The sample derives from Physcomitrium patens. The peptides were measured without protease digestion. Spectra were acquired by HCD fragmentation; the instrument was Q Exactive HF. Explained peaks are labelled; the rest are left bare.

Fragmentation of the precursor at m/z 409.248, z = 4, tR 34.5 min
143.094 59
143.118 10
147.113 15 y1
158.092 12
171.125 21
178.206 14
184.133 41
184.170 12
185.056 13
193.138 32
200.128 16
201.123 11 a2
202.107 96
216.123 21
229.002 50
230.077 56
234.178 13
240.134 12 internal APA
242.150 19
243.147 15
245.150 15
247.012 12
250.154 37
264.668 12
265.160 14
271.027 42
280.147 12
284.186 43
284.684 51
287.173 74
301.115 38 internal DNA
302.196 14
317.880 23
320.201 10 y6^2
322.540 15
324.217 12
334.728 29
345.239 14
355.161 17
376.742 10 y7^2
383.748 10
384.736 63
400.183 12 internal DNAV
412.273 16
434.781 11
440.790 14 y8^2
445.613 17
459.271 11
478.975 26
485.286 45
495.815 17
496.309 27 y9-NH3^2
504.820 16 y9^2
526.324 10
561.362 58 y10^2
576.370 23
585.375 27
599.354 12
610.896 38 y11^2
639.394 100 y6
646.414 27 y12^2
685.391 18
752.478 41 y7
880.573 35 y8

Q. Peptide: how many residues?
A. Length: 15 residues.

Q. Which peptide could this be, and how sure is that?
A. IDNAVLQKIPRAPAK (very strong)

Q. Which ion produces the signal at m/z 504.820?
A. Peak at m/z 504.820, assigned y9^2: the last 9 residues (QKIPRAPAK), charge 2+.

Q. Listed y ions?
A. y1, y6, y7, y8, y9, y10, y11 and y12.

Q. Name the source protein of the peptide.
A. Reticulon-like protein (LOC112279908, A9TWT4), residues 222 to 236 (shared; other genes: 1).

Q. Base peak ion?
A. m/z 639.394 = y6; the last 6 residues (PRAPAK), charge 1+.